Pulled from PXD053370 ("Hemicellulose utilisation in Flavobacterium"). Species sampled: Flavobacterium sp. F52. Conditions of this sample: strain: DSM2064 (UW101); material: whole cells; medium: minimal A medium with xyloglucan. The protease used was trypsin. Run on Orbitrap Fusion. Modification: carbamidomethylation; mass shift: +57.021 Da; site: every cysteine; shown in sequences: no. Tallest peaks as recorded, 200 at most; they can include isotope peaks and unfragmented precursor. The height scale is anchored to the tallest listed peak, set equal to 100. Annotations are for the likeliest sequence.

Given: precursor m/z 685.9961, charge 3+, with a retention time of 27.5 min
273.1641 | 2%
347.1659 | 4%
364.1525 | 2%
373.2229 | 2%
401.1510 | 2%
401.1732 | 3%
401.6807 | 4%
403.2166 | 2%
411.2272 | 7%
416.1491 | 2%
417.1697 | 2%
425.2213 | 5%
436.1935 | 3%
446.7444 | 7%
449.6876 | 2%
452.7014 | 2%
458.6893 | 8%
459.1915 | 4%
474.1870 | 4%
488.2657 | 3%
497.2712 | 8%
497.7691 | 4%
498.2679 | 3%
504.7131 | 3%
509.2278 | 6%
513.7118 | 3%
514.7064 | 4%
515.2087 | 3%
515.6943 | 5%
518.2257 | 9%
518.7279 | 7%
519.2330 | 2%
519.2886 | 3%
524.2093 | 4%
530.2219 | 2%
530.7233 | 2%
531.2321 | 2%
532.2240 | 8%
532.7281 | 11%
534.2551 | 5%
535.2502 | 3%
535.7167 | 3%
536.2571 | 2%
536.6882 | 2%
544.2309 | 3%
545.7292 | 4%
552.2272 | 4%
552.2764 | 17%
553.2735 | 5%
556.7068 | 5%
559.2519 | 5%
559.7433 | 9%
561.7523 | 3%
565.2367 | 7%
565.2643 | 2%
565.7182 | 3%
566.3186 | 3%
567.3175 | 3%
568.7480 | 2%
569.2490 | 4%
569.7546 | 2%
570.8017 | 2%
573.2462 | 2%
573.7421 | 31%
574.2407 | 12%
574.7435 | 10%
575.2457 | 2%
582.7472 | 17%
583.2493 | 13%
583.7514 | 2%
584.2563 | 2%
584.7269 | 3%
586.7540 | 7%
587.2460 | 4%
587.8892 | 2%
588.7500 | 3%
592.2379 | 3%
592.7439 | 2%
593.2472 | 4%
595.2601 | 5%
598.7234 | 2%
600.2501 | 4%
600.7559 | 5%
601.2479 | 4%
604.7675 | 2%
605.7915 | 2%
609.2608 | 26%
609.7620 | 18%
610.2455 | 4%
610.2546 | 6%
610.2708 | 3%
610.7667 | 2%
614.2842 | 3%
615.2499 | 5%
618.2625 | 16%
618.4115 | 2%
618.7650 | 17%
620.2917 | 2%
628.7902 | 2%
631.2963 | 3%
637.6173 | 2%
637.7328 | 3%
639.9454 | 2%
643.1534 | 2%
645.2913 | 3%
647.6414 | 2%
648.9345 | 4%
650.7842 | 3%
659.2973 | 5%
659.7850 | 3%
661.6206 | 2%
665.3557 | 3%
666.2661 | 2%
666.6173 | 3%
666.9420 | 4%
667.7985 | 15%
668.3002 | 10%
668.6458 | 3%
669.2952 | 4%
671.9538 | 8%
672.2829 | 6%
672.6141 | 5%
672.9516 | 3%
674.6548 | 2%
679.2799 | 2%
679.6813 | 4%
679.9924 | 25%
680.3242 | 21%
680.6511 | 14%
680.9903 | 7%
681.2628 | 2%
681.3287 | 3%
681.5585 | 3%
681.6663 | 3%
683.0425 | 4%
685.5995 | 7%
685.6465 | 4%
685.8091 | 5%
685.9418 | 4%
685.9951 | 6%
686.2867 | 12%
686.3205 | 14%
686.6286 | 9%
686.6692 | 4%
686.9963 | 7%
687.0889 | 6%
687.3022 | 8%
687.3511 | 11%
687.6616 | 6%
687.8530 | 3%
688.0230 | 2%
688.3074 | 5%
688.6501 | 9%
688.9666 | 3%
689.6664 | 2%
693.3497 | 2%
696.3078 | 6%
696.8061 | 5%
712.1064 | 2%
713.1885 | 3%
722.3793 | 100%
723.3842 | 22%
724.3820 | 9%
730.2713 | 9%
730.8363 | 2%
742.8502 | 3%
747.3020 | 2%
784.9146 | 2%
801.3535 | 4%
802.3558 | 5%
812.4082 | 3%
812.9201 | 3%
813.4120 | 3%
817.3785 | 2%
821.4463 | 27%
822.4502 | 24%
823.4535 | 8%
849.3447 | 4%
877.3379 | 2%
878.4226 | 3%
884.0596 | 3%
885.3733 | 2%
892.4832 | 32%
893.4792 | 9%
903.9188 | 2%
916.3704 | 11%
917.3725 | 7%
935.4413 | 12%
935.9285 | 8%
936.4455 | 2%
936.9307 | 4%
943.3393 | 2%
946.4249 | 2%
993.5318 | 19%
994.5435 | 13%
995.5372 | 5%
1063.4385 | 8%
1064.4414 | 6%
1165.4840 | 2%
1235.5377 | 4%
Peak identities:
y4 552.2764
y5 +I 665.3557
y6 +G 722.3793
y7 +V 821.4463
y7^2 411.2272
y8 +A 892.4832
y8^2 446.7444
y9 +T 993.5318
y9^2 497.2712
y10^2 +F 570.8017
y13^2 +NDN[Deamidated] 742.8502
y16^2 +DRN 935.4413
b7 801.3535
b7^2 401.1732
b8 +N[Deamidated] 916.3704
b8^2 458.6893
b9 +F 1063.4385
b9^2 532.2240
b10^2 +T 582.7472
b11^2 +A 618.2625
b12^2 +V 667.7985
b13^2 +G 696.3078
y4-NH3 535.2502
y9-H2O^2 488.2657
b6-NH3 669.2952
b8-H2O^2 449.6876
b10-H2O^2 573.7421
b11-H2O^2 609.2608
b17-H2O^2 946.4249
prec-H2O^3 679.9924
prec^3 685.9951
b8^2 isotope 459.1915
y9^2 isotope 497.7691
y9^2 2nd isotope 498.2679
b10-H2O^2 isotope 574.2407
b10-H2O^2 2nd isotope 574.7435
b10-H2O^2 3rd isotope 575.2457
b10^2 isotope 583.2493
b10^2 2nd isotope 583.7514
b10^2 3rd isotope 584.2563
b11-H2O^2 isotope 609.7620
b11^2 isotope 618.7650
b12^2 isotope 668.3002
prec-H2O^3 isotope 680.3242
b13^2 isotope 696.8061
y6 isotope 723.3842
y6 2nd isotope 724.3820
y7 isotope 822.4502
y7 2nd isotope 823.4535
y8 isotope 893.4792
b8 isotope 917.3725
y9 isotope 994.5435
b9 isotope 1064.4414
Ranked matches: {"SVDRNNDN[Deamidated]FTAVGIQYNK": 0.95}
Modified residues: deamidation on N8
Formula: C87H134N26O32
Theoretical neutral mass: 2054.9657 Da
Precursor error: +0.4 ppm
Explained intensity: 53%
Bonds covered: 10 of 17
Stretches of unproven order: S1-V2, D3-N5, N6-D7, Q15-K18